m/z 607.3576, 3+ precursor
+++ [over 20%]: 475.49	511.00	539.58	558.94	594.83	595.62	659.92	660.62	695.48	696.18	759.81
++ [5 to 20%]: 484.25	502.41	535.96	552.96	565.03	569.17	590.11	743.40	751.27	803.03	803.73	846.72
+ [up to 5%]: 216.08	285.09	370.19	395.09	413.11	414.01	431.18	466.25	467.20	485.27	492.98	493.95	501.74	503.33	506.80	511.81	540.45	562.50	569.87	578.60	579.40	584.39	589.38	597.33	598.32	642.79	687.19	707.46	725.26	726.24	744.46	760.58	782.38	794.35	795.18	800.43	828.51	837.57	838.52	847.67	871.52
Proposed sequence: GASSQALQGAPLPVVIRR 99%
Mods: none
Chemical formula: C79H138N26O23
Intensity explained: 46%
Bonds covered: 9 of 17
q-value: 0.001
Protein match: Flagellar attachment zone protein 1 conserved domain-containing protein (Tb09.160.1160, Q38FS0)
Residues: 225-242
Order not fixed by the main ion series: G1-A2, L7-Q8, P11-P13, V14-R18
Explained peaks: 539.58 -> y10++, 695.48 -> y13++, 659.92 -> y12++, 759.81 -> y14++, 475.49 -> y8++, 511.00 -> y9++, 846.72 -> y16++, 565.03 -> y16+++, 535.96 -> y15+++, 803.03 -> y15++, 590.11 -> b13++, 743.40 -> b8+, 871.52 -> b10+, 597.33 -> b7-H2O+, 800.43 -> b9+, 431.18 -> b5+, 216.08 -> b3+, 744.46 -> b8+ isotope

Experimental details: The sample was prepared from Trypanosoma brucei. Conditions of this sample: material: cell lysate; treatment: affinity pull-down with TbUMSBP2 bait; extract: high-salt eluate, SDS-PAGE gel band, tryptic digest. Proteolytic enzyme: trypsin. Setup: LTQ Orbitrap, CID. Low-resolution MS/MS; allow 0.5 m/z on fragment masses.